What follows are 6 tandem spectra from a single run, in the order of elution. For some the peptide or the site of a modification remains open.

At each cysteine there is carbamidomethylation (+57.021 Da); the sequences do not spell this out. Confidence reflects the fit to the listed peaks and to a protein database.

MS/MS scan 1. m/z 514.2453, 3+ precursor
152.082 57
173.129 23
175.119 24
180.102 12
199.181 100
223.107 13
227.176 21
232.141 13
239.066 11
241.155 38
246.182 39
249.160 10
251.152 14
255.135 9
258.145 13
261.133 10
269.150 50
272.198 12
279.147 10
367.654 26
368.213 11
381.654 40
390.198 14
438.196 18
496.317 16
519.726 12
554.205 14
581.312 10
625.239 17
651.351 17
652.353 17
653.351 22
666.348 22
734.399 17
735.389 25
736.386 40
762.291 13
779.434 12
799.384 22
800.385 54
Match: [+42.0106]-HVDCAHIYLNEK [65%]
Annotated peaks: 152.082 (a1) | 251.152 (a2) | 258.145 (y2-18) | 261.133 (b2-18) | 279.147 (b2) | 381.654 (b6(2+)) | 390.198 (y3) | 438.196 (b7(2+)) | 519.726 (b8(2+)) | 554.205 (b4) | 625.239 (b5) | 666.348 (y5) | 762.291 (b6) | 779.434 (y6)

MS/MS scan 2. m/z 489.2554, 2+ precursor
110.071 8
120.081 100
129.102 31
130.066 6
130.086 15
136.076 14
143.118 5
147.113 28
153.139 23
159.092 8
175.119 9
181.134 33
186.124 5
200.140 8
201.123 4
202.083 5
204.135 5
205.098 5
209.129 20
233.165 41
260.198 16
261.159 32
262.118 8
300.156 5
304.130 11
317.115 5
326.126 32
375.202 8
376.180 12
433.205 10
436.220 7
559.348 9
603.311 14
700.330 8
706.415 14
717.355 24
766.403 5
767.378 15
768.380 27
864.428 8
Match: LFNLGGN[+0.9840]GGK [90%]
Annotated peaks: 120.081 (immonium F) | 129.102 (y1-18) | 130.086 (y1-17) | 147.113 (y1) | 186.124 (y2-18) | 204.135 (y2) | 233.165 (a2) | 261.159 (b2) | 262.118 (internal-FN) | 375.202 (b3) | 376.180 (y4) | 433.205 (y5) | 603.311 (y7) | 700.330 (b7-17) | 717.355 (b7) | 864.428 (y9)

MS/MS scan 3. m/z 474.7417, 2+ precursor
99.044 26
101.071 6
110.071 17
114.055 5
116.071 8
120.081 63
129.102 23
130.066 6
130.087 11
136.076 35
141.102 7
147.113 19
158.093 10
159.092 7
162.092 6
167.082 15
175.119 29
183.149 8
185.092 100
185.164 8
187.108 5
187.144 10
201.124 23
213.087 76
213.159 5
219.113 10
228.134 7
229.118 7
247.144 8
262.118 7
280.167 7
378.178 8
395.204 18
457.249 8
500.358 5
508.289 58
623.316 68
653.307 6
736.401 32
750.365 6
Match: [+26.0157]-DAIDIGYR [85%]
Annotated peaks: 114.055 (a1) | 136.076 (immonium Y) | 158.093 (y1-17) | 175.119 (y1) | 185.092 (a2) | 201.124 (internal-ID-28) | 213.087 (b2) | 229.118 (internal-ID) | 378.178 (y3-17) | 395.204 (y3) | 508.289 (y4) | 623.316 (y5) | 736.401 (y6)

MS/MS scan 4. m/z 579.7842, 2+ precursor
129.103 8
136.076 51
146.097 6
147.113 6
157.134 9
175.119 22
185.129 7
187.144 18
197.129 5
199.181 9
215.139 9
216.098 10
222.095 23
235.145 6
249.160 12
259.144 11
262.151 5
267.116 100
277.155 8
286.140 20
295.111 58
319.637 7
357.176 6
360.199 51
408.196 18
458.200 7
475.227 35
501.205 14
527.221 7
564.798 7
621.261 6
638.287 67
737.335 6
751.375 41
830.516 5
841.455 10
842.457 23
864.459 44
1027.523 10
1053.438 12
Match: MYLLYN[+0.9840]GQR [98%]
Annotated peaks: 136.076 (immonium Y) | 175.119 (y1) | 249.160 (internal-YL-28) | 267.116 (a2) | 277.155 (internal-YL) | 295.111 (b2) | 360.199 (y3) | 408.196 (b3) | 458.200 (y4-17) | 475.227 (y4) | 621.261 (y5-17) | 638.287 (y5) | 751.375 (y6) | 864.459 (y7) | 1027.523 (y8)

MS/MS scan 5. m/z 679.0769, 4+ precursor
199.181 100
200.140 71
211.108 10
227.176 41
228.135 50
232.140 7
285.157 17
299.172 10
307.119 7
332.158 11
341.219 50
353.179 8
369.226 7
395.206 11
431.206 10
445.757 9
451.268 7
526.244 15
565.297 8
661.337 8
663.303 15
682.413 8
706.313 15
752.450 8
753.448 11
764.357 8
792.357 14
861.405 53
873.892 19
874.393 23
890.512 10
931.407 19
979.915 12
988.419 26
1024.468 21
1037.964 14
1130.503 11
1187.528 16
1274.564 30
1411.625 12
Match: LINLGQVNN[+0.9840]YTAHSYYPTHMYGR [90%]; LINLGQVN[+0.9840]NYTAHSYYPTHMYGR [10%]
The peaks do not settle the modification site.
Annotated peaks (best match): 199.181 (a2) | 200.140 (internal-IN-28) | 227.176 (b2) | 228.135 (internal-IN) | 232.140 (y2) | 285.157 (internal-NLG) | 299.172 (internal-LGQ) | 332.158 (y5(2+)) | 341.219 (b3) | 395.206 (y3) | 431.206 (y7(2+)) | 526.244 (y4) | 663.303 (y5) | 706.313 (y11(2+)) | 764.357 (y6) | 792.357 (y13(2+)) | 861.405 (y7) | 873.892 (y14(2+)) | 874.393 (y14(2+) M+1) | 931.407 (y15(2+)) | 979.915 (y16-17(2+)) | 988.419 (y16(2+)) | 1024.468 (y8) | 1037.964 (y17(2+)) | 1130.503 (y19(2+)) | 1187.528 (y9) | 1274.564 (y10) | 1411.625 (y11)

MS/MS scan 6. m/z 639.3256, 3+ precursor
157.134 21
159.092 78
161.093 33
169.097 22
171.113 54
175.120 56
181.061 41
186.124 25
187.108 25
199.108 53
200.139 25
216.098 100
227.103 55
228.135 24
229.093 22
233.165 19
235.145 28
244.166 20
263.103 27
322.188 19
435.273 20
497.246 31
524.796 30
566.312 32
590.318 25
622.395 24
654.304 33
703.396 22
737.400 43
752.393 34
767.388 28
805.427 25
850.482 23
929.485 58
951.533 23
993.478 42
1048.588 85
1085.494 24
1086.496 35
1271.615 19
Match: SQFDVSGFPTIFW[+31.9898]KPK [35%]
Annotated peaks: 159.092 (immonium W) | 216.098 (b2) | 244.166 (y2) | 524.796 (y8(2+)) | 737.400 (y5) | 805.427 (internal-PTIFW[+31.9898]K) | 850.482 (y6) | 951.533 (y7) | 1048.588 (y8)

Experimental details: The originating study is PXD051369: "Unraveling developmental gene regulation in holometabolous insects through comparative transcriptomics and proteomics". Biological source: Bombyx mori. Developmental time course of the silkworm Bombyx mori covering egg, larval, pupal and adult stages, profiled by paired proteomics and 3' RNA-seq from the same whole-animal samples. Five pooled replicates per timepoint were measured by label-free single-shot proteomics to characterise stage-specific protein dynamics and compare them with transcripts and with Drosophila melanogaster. Proteins were proteolysed with trypsin. Setup: Orbitrap Exploris 480, HCD.